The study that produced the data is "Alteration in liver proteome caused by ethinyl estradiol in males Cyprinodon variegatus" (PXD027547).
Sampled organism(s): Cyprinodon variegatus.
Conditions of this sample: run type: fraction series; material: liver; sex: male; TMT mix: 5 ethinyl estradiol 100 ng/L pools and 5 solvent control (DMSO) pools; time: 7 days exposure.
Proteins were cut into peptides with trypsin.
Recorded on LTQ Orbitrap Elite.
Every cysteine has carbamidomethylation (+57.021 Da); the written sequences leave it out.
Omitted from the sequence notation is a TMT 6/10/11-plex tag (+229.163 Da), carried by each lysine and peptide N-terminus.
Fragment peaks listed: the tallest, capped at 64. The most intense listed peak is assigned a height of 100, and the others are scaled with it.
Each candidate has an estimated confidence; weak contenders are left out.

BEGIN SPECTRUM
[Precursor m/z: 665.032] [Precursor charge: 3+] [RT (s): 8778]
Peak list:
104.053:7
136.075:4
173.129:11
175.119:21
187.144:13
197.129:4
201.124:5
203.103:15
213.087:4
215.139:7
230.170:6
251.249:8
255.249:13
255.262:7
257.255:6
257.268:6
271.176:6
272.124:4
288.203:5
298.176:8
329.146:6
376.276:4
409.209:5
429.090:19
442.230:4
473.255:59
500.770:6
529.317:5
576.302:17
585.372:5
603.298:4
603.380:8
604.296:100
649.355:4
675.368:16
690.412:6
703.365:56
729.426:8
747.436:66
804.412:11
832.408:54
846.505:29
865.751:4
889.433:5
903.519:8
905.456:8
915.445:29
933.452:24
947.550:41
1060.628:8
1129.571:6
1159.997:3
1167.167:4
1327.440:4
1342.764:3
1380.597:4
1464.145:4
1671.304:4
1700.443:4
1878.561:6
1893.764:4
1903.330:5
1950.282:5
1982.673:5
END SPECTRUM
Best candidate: GGEMVETLTVGSTTLIR
Estimated probability: 99%
Molecular formula: C82[13C]4H150N21[15N]O29S
Matched intensity: 77%
Species: Cyprinodon variegatus
Order not shown by the fragments: G1-E3, T13-L15
Fragment assignments:
104.053: imm M
173.129: internal-TV-CO
175.119: y1
187.144: internal-TL-CO
197.129: internal-TL-H2O
201.124: internal-TV
203.103: internal-TT
215.139: internal-TL
230.170: tag ion
271.176: y2-NH3
288.203: y2
473.255: b3
576.302: a4
585.372: y5-H2O
603.380: y5
604.296: b4
675.368: a5
690.412: y6
703.365: b5
729.426: y7-H2O
747.436: y7
804.412: a6
832.408: b6
846.505: y8
905.456: a7
915.445: b7-H2O
933.452: b7
947.550: y9
1060.628: y10
1129.571: b9-H2O